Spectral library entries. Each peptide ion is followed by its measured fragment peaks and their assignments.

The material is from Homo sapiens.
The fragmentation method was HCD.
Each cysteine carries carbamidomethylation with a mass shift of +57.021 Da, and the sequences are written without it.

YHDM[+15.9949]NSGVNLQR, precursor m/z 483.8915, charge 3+
530.306 <100> (y4) / 308.972 <53> / 686.396 <34> (y6) / 416.263 <24> (y3) / 821.290 <22> (b7)
175.120 <19> (y1) / 513.281 <15> (y4-NH3) / 303.178 <15> (y2) / 629.379 <14> (y5) / 804.263 <14> (b7-NH3)
803.282 <12> (b7-H2O) / 434.984 <12> / 129.103 <12> / 136.076 <11> (imm. Y) / 541.278 <10>
332.969 <10> / 677.238 <10> (b5) / 380.936 <10> / 453.977 <10> / 373.632 <10> (b6-H2O++)
301.130 <9> (b2) / 350.979 <9> / 466.893 <9> / 157.134 <8> / 286.152 <8> (y2-NH3)
416.156 <8> (b3) / 402.637 <7> (b7-NH3++) / 780.357 <7> / 402.145 <7> (b7-H2O++) / 563.194 <7> (b4)
111.044 <6> / 464.915 <6> / 284.612 <6> / 360.130 <6> / 630.372 <6>
426.247 <6> / 248.629 <6> / 129.055 <6> / 199.058 <5> / 416.969 <5>
375.203 <5> / 636.386 <5> / 361.632 <5> / 465.910 <5> / 669.372 <5> (y6-NH3)
200.140 <5> / 318.696 <5> / 486.879 <4> / 716.366 <3> / 370.636 <3>
319.123 <3> / 110.071 <3> (imm. H) / 388.146 <3> / 147.113 <3> / 382.640 <3> (b6++)
749.401 <3> / 539.261 <3> / 757.292 <2> (b7-CH4SO) / 612.350 <2> (y5-NH3) / 333.121 <2>
394.136 <2> / 425.217 <2> / 351.121 <2> / 1034.391 <2>
Estimated confidence: 99%

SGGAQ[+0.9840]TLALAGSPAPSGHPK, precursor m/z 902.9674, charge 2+
1005.513 <100> (y11) / 934.473 <99> (y10) / 790.427 <58> (y8) / 1118.600 <55> (y12) / 1189.627 <46> (y13)
622.333 <42> (y6) / 1190.653 <37> / 671.347 <33> / 669.323 <26> (b8-H2O) / 1302.715 <22> (y14)
1001.456 <22> / 598.287 <21> (b7-H2O) / 1403.765 <21> (y15) / 742.387 <21> / 244.166 <19> (y2)
977.503 <19> / 687.334 <18> (b8) / 273.121 <18> (b4) / 877.440 <17> / 855.469 <15>
616.297 <14> (b7) / 782.407 <14> (b9-H2O) / 467.189 <14> / 547.266 <13> (PAPSGH internal) / 878.461 <8>
1191.633 <8> / 691.321 <8> / 485.202 <8> (b6-H2O) / 1100.543 <8> / 686.347 <8>
926.512 <8> / 469.241 <8> / 570.290 <7> / 668.335 <7> / 384.151 <7> (b5-H2O)
800.424 <7> (b9) / 853.437 <7> (b10-H2O) / 1404.750 <7> / 484.221 <7> / 202.084 <7> (b3)
355.160 <6> / 597.303 <6> / 896.475 <6> / 580.277 <6> / 503.212 <6> (b6)
762.351 <6> / 1384.581 <6> / 527.295 <6> / 651.315 <6> / 284.125 <6>
402.164 <6> (b5) / 686.819 <6> / 894.441 <5> / 916.463 <5> (y10-H2O) / 1140.625 <5>
213.088 <5> / 816.696 <5> / 540.276 <5> / 379.175 <5> (PSGH internal) / 614.324 <5>
512.220 <5> / 339.129 <4> / 508.733 <4> / 479.723 <4>
Estimated confidence: 99%

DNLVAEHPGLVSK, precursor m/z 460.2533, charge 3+
600.377 <100> (y6) / 230.079 <79> (b2) / 469.262 <74> (y9++) / 518.797 <44> (y10++) / 369.221 <39> (y7++)
397.212 <34> / 338.149 <30> (AEH internal) / 298.142 <29> / 110.073 <27> (imm. H) / 818.449 <26>
737.435 <21> (y7) / 185.057 <20> / 147.114 <20> (y1) / 234.147 <20> (y2) / 185.166 <19> (LV-CO internal)
129.103 <19> (y1-H2O) / 937.521 <18> (y9) / 343.164 <18> (b3) / 657.297 <17> / 213.052 <17> (b2-NH3)
233.166 <16> / 212.068 <16> (b2-H2O) / 349.192 <15> / 379.200 <15> / 202.084 <15> (a2)
575.357 <14> / 195.042 <13> / 703.426 <12> / 462.276 <12> / 280.132 <11>
120.082 <11> / 268.167 <11> (PGL internal) / 686.396 <11> / 804.351 <11> / 267.111 <10> (EH internal)
704.389 <10> / 320.138 <10> (AEH-H2O internal) / 215.105 <10> / 593.295 <10> / 805.365 <9>
130.088 <9> (y1-NH3) / 437.218 <9> (VAEH internal) / 218.152 <9> / 187.109 <9> (VS internal) / 213.161 <9> (LV internal)
216.136 <9> (y2-H2O) / 866.478 <8> (y8) / 503.326 <8> (y5) / 249.101 <8> (EH-H2O internal) / 333.215 <8> (y3)
537.321 <7> / 171.114 <7> (VA internal) / 367.237 <7> (PGLV internal) / 424.737 <7> (y8-H2O++) / 169.098 <7> (VS-H2O internal)
605.308 <7> / 433.745 <7> (y8++) / 300.691 <7> (y6++) / 143.046 <7> / 740.363 <6>
719.425 <6> (y7-H2O) / 292.168 <6> / 360.216 <6> (y7-H2O++) / 143.119 <6> (VA-CO internal)
Estimated confidence: 99%